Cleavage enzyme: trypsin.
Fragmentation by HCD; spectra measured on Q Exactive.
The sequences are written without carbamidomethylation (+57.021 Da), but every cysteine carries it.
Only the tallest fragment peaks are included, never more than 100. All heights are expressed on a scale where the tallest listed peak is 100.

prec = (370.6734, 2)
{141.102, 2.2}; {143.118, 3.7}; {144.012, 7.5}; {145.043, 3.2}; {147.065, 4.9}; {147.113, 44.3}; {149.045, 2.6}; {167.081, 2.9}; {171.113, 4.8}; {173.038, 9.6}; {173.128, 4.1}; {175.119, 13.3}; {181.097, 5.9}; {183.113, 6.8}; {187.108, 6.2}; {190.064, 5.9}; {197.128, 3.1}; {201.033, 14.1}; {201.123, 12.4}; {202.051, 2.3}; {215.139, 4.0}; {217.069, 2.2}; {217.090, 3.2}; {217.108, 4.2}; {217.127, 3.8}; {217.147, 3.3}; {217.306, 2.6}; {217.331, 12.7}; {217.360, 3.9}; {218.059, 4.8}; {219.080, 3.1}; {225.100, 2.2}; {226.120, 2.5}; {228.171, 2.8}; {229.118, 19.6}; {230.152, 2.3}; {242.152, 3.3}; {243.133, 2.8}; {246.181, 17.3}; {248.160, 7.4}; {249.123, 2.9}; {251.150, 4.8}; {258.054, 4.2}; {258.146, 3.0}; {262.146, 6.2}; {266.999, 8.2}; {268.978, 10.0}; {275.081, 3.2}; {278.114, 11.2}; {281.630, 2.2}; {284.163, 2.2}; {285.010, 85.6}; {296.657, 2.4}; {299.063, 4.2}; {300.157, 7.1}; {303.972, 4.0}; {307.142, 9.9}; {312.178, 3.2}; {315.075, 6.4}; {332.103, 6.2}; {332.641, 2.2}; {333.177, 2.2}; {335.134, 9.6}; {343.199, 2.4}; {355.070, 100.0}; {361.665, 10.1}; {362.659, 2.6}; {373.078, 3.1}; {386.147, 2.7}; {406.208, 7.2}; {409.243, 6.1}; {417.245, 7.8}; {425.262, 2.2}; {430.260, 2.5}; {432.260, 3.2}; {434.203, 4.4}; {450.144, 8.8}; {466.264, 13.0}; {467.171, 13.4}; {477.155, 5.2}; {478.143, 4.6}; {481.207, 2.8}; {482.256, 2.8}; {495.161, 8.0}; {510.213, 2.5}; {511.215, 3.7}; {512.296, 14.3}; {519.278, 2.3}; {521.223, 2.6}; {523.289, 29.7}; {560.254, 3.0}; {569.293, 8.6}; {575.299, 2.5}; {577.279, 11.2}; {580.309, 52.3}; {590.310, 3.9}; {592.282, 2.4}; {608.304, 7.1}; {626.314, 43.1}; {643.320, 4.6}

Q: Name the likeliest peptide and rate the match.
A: CGGGYVK [very strong, 99%]

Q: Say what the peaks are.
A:
147.113 y(1)
246.181 y(2)
409.243 y(3)
466.264 y(4)
523.289 y(5)
262.146 y(5)++
580.309 y(6)
218.059 b(2)
275.081 b(3)
332.103 b(4)
495.161 b(5)
228.171 y(2)-H2O
477.155 b(5)-H2O
190.064 a(2)
467.171 a(5)
361.665 parent-H2O++
278.114 int GGY
335.134 int GGGY

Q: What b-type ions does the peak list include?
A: b2, b3, b4 and b5.